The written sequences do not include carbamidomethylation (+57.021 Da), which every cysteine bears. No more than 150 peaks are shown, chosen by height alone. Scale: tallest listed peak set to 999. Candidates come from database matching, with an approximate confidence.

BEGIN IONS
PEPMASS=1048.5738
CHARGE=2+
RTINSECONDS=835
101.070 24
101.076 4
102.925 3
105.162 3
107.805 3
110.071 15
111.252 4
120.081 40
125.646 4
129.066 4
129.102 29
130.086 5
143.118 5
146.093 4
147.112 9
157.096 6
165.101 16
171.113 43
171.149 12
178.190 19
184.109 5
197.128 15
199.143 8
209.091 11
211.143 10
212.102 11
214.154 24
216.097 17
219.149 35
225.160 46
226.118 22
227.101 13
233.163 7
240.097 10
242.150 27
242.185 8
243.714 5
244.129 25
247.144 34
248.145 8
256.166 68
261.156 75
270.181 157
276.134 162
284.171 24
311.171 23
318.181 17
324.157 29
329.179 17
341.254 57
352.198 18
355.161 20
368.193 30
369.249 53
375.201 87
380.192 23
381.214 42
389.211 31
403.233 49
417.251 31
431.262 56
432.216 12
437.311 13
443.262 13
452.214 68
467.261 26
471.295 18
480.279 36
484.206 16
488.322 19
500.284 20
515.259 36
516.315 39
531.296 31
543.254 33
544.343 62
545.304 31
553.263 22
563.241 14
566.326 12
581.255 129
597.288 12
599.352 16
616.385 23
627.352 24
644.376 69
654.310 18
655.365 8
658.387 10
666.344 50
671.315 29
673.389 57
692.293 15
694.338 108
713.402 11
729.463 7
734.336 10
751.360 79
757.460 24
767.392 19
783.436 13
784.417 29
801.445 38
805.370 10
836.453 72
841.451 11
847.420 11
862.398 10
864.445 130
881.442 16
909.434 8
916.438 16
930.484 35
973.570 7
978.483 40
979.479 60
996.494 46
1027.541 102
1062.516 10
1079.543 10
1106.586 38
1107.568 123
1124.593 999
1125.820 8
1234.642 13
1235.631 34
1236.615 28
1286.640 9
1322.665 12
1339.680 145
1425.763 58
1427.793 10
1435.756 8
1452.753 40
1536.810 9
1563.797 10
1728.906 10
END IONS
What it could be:
1. IGVVFQISQPPEQELGINK, 0.99
Molecular formula: C95H154N24O29 | Mass error: +0.8 ppm | Backbone bonds with an ion: 15 of 18 | Order not shown by the fragments: I1-G2, S8-Q9, G16-I17
Peak identities: 101.070 (imm(Q)); 120.081 (imm(F)); 129.102 (y1-H2O); 130.086 (y1-NH3); 143.118 (a2); 147.112 (y1); 157.096 (GV internal); 171.113 (b2); 171.149 (VV-CO internal); 199.143 (VV internal); 209.091 (PE-H2O internal); 214.154 (QI-CO internal); 216.097 (SQ internal); 219.149 (VF-CO internal); 226.118 (QP internal); 227.101 (PE internal); 242.150 (QI internal); 242.185 (a3); 244.129 (y2-NH3); 247.144 (VF internal); 248.145 (VF internal iso1); 256.166 (GVV internal); 261.156 (y2); 270.181 (b3); 276.134 (FQ internal); 311.171 (QIS-H2O internal); 324.157 (PPE internal); 329.179 (QIS internal); 341.254 (a4); 355.161 (PEQ internal); 369.249 (b4); 375.201 (VFQ internal); 403.233 (GVVF internal); 431.262 (y4); 452.214 (QPPE internal); 484.206 (PEQE internal); 488.322 (a5); 516.315 (b5); 544.343 (y5); 581.255 (PPEQE internal); 597.288 (PEQEL internal); 616.385 (a6); 627.352 (b6-NH3); 644.376 (b6); 654.310 (PEQELG internal); 673.389 (y6); 694.338 (PPEQEL internal); 729.463 (a7); 757.460 (b7); 783.436 (y7-H2O); 784.417 (y7-NH3); 801.445 (y7); 864.445 (y15++); 930.484 (y8); 1027.541 (y9); 1106.586 (y10-H2O); 1107.568 (y10-NH3); 1124.593 (y10); 1234.642 (y11-H2O); 1235.631 (y11-NH3); 1322.665 (y12-NH3); 1339.680 (y12); 1435.756 (y13-NH3); 1452.753 (y13); 1563.797 (y14-NH3)

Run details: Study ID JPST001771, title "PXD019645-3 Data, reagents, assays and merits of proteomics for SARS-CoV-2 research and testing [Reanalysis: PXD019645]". Sample details: material: cells. Proteolytic enzyme: trypsin. The mass spectrometer was Orbitrap Fusion Lumos.